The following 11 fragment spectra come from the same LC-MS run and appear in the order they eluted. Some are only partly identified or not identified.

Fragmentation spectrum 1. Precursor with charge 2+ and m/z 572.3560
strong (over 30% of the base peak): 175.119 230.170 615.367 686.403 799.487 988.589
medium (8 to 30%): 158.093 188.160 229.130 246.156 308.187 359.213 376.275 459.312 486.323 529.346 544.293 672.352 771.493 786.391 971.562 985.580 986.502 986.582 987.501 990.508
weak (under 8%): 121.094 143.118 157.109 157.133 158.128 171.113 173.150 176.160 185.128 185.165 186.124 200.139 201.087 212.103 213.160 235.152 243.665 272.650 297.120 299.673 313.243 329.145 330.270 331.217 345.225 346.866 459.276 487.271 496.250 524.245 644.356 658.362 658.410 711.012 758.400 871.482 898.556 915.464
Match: K(+229.16)QEALVAR
Reliability: medium, 65%
Other candidates: (+229.16)-KQEALVAR (very low, 10%)
Same sequence; the site is what is uncertain.
Identified fragments (best match): 230.17: whole tag, 175.12: y_1, 686.40: b_4, 799.49: b_5, 615.37: b_3, 486.32: b_2, 529.35: y_5, 158.09: y_1-NH3, 229.13: y_2-NH3, 771.49: a_5, 246.16: y_2, 898.56: b_6, 658.41: a_4, 157.11: y_1-H2O, 330.27: a_1, 329.15: int. QEA, 345.23: y_3

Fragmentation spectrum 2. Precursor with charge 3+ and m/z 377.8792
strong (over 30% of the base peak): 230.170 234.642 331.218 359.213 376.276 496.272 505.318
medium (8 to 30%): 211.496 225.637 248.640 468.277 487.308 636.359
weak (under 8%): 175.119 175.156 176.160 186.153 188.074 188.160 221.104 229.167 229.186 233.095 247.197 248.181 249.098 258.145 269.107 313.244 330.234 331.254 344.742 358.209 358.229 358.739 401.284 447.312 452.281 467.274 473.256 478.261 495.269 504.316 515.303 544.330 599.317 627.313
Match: none found

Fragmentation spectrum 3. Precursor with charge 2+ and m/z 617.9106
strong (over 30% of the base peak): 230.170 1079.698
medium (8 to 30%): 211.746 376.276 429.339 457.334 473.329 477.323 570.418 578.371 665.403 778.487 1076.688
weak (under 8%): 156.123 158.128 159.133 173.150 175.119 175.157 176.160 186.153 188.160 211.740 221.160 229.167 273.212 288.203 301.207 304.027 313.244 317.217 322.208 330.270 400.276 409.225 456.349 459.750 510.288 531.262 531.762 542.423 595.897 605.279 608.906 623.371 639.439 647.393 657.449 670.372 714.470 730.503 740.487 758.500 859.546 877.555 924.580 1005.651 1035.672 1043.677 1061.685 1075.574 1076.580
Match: K(+229.16)VISTTK(+229.16)
Reliability: fairly high, 90%
Identified fragments: 230.17: whole tag, 376.28: y_1, 457.33: b_2, 665.40: y_4, 570.42: b_3, 429.34: a_2, 778.49: y_5, 477.32: y_2, 578.37: y_3, 877.56: y_6, 657.45: b_4, 330.27: a_1, 542.42: a_3, 758.50: b_5, 647.39: y_4-H2O, 730.50: a_5, 740.49: b_5-H2O, 608.91: precursor-H2O 2+, 859.55: b_6, 639.44: b_4-H2O

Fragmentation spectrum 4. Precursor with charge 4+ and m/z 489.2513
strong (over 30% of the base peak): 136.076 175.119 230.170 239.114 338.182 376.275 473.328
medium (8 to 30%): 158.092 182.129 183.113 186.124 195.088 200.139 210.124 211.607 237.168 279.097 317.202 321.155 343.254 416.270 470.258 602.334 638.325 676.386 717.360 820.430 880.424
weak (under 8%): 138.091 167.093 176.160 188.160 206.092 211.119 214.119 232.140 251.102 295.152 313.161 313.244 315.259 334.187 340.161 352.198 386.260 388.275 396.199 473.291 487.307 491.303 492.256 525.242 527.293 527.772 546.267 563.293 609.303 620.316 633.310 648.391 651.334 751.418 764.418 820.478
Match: ITHTGQVYDEK(+229.16)DYR
Reliability: high, 99%
Identified fragments: 338.18: y_2, 136.08: imm. Y, 230.17: whole tag, 175.12: y_1, 717.36: int. DEK(+229.16)D, 602.33: int. DEK(+229.16), 158.09: y_1-NH3, 470.26: y_5 2+, 321.16: y_2-NH3, 638.33: b_6, 352.20: b_3, 527.77: y_6 2+, 340.16: int. THT, 609.30: y_7 2+, 620.32: b_6-H2O, 334.19: b_3-H2O, 492.26: b_5-H2O

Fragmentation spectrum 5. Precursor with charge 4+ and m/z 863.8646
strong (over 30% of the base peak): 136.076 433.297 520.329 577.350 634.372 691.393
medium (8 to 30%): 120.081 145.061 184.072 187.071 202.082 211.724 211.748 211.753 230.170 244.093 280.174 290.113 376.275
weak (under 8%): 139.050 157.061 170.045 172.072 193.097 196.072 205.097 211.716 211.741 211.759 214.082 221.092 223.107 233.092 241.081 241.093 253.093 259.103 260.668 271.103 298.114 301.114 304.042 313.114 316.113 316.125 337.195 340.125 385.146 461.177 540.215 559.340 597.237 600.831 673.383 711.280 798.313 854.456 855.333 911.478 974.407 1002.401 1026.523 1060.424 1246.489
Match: GGSGGSHGGGSGFGGESGGSYGGGEEASGSGGGYGGGSGK(+229.16)
Reliability: fairly high, 90%
Identified fragments: 136.08: imm. Y, 433.30: y_2, 691.39: y_6, 634.37: y_5, 577.35: y_4, 520.33: y_3, 230.17: whole tag, 376.28: y_1, 120.08: imm. F, 187.07: int. GE, 145.06: int. GS, 280.17: y_4-H2O 2+, 202.08: b_3, 184.07: b_3-H2O, 244.09: int. GGE, 290.11: b_8-H2O 2+, 193.10: int. YG-CO, 597.24: b_8, 1002.40: b_13, 172.07: int. GGG, 854.46: y_7, 260.67: y_3 2+, 974.41: a_13, 221.09: int. YG, 241.09: b_4-H2O, 316.13: b_5, 855.33: b_12, 673.38: y_6-H2O, 337.20: y_6-H2O 2+, 316.11: int. GEE, 205.10: int. GF, 385.15: b_6-H2O, 259.10: b_4, 540.22: b_7, 559.34: y_4-H2O, 711.28: b_10, 798.31: b_11, 301.11: int. GGGE, 298.11: b_5-H2O, 911.48: y_8

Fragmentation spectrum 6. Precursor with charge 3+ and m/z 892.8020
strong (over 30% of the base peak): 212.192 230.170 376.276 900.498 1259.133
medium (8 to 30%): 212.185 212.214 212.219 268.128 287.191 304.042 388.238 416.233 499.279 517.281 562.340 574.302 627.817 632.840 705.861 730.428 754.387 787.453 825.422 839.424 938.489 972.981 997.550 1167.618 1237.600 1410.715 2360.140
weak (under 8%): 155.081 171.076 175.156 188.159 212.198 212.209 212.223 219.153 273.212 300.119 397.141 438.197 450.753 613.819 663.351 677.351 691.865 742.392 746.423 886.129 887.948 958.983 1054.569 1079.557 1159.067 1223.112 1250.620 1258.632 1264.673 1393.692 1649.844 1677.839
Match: (+229.16)-GEPGAPGENGTPGQAGARGLPGERGR via the M+2 peak
Reliability: very low, 35%
Identified fragments: 230.17: whole tag, 416.23: b_2, 997.55: y_9, 499.28: y_9 2+, 388.24: y_3, 517.28: y_4, 287.19: b_1, 574.30: y_5, 1079.56: b_22 2+, 1250.62: b_25 2+, 886.13: precursor-H2O 3+

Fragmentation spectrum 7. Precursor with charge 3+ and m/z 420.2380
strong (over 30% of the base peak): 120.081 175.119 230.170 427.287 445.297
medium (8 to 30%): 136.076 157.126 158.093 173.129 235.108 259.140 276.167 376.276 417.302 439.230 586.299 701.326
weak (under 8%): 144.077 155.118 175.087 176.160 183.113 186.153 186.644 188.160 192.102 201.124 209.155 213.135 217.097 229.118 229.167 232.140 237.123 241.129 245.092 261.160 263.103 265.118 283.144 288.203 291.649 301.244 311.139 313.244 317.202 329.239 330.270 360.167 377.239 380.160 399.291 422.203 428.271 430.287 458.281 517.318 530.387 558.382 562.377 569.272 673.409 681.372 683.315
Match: K(+229.16)SLDFYTR
Reliability: low, 55%
Other candidates: (+229.16)-KSLDFYTR (low, 40%)
Same sequence; the site is what is uncertain.
Identified fragments (best match): 230.17: whole tag, 120.08: imm. F, 427.29: b_2-H2O, 445.30: b_2, 175.12: y_1, 586.30: y_4, 136.08: imm. Y, 439.23: y_3, 235.11: int. DF-CO, 276.17: y_2, 173.13: int. SL-CO, 259.14: y_2-NH3, 417.30: a_2, 701.33: y_5, 158.09: y_1-NH3, 330.27: a_1, 673.41: b_4, 283.14: int. FY-CO, 422.20: y_3-NH3, 263.10: int. DF, 530.39: a_3, 201.12: int. SL, 237.12: int. YT-CO, 265.12: int. YT, 183.11: int. SL-H2O, 683.32: y_5-H2O, 428.27: b_2-NH3, 229.12: int. LD, 311.14: int. FY, 558.38: b_3, 569.27: y_4-NH3

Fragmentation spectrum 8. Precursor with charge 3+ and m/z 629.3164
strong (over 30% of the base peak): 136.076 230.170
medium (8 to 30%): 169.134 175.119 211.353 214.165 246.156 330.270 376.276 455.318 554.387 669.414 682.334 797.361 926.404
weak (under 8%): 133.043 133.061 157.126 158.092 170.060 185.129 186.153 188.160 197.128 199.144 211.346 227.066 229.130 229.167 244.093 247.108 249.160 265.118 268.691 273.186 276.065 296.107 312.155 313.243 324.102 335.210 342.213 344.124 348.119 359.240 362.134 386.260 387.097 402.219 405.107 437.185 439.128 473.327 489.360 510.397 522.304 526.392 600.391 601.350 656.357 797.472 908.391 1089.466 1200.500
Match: K(+229.16)PVDQYEDC(+57.02)YLAR
Reliability: high, 98%
Identified fragments: 230.17: whole tag, 136.08: imm. Y, 175.12: y_1, 682.33: y_5, 455.32: b_2, 169.13: int. PV-CO, 669.41: b_4, 330.27: a_1, 797.36: y_6, 926.40: y_7, 246.16: y_2, 554.39: b_3, 244.09: int. DQ, 312.16: int. PVD, 387.10: int. EDC(+57.02)-H2O, 197.13: int. PV, 1089.47: y_8, 296.11: int. C(+57.02)Y-CO, 324.10: int. C(+57.02)Y, 276.07: int. DC(+57.02), 522.30: y_4, 133.04: imm. C(cam), 1200.50: y_9-NH3, 797.47: b_5, 229.13: y_2-NH3, 405.11: int. EDC(+57.02), 335.21: b_4 2+, 158.09: y_1-NH3, 359.24: y_3, 439.13: int. DC(+57.02)Y, 908.39: y_7-H2O, 437.19: int. C(+57.02)YL, 342.21: y_3-NH3, 268.69: b_3-H2O 2+, 526.39: a_3, 185.13: int. LA

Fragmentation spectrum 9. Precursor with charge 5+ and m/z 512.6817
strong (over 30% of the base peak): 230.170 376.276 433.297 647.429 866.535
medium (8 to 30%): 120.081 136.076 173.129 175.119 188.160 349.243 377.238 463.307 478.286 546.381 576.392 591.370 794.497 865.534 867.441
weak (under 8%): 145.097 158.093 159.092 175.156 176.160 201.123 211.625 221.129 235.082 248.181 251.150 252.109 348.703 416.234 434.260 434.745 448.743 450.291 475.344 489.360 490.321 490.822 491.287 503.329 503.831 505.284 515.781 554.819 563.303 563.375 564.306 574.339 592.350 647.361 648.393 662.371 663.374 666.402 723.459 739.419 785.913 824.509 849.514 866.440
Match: TANK(+229.16)DHLVNAYNHLFESK(+229.16)
Reliability: high, 99%
Identified fragments: 230.17: whole tag, 376.28: y_1, 463.31: y_2, 120.08: imm. F, 136.08: imm. Y, 448.74: b_6 2+, 739.42: y_4, 145.10: a_2, 505.28: b_7 2+, 647.36: b_10 2+, 592.35: y_3, 574.34: y_3-H2O, 785.91: b_12 2+, 554.82: b_8 2+

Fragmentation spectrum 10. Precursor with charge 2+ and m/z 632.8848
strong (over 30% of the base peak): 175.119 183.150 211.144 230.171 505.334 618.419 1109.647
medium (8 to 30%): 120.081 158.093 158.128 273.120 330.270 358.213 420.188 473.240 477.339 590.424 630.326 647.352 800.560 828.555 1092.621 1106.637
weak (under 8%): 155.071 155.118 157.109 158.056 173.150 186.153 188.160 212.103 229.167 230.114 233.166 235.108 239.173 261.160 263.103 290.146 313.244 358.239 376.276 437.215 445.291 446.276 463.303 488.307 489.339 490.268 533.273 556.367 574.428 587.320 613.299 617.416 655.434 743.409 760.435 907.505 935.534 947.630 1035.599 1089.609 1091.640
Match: K(+229.16)FLPLFDR
Reliability: low, 55%
Other candidates: (+229.16)-KFLPLFDR (low, 40%)
Same sequence; the site is what is uncertain.
Identified fragments (best match): 230.17: whole tag, 175.12: y_1, 618.42: b_3, 505.33: b_2, 211.14: int. LP, 183.15: int. LP-CO, 120.08: imm. F, 590.42: a_3, 647.35: y_5, 420.19: y_3-NH3, 477.34: a_2, 158.09: y_1-NH3, 630.33: y_5-NH3, 273.12: y_2-NH3, 473.24: int. PLFD, 330.27: a_1, 358.21: int. FLP, 828.56: b_5, 800.56: a_5, 263.10: int. FD, 290.15: y_2, 437.22: y_3, 760.44: y_6, 235.11: int. FD-CO, 233.17: int. FL-CO, 261.16: int. FL, 907.51: y_7, 157.11: y_1-H2O, 358.24: b_4 2+, 533.27: y_4-NH3, 743.41: y_6-NH3

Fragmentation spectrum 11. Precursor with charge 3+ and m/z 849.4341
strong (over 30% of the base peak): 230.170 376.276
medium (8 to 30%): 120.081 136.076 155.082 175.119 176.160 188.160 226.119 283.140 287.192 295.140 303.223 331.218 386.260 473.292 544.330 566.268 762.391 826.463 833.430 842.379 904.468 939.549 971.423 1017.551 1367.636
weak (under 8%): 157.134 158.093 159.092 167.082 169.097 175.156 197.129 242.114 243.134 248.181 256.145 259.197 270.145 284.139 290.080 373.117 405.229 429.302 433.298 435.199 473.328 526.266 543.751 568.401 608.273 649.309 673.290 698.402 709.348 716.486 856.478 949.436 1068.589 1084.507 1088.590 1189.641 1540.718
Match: DK(+229.16)APGQLEC(+57.02)ETAIAALNSC(+57.02)LR
Reliability: high, 99%
Identified fragments: 230.17: whole tag, 175.12: y_1, 904.47: y_8, 544.33: b_3, 473.29: b_2, 833.43: y_7, 283.14: int. PGQ, 1017.55: y_9, 826.46: b_6, 939.55: b_7, 226.12: int. APG, 762.39: y_6, 649.31: y_5, 1068.59: b_8, 158.09: y_1-NH3, 1088.59: y_10, 1189.64: y_11, 698.40: b_5

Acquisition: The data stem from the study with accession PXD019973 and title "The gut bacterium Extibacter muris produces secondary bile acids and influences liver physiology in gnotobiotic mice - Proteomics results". The sample was prepared from Mus musculus. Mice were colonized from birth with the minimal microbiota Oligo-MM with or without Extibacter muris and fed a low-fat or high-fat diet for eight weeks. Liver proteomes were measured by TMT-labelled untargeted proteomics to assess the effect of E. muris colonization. The sample: material: liver. Proteolysis: trypsin. Spectrometer: Q Exactive HF.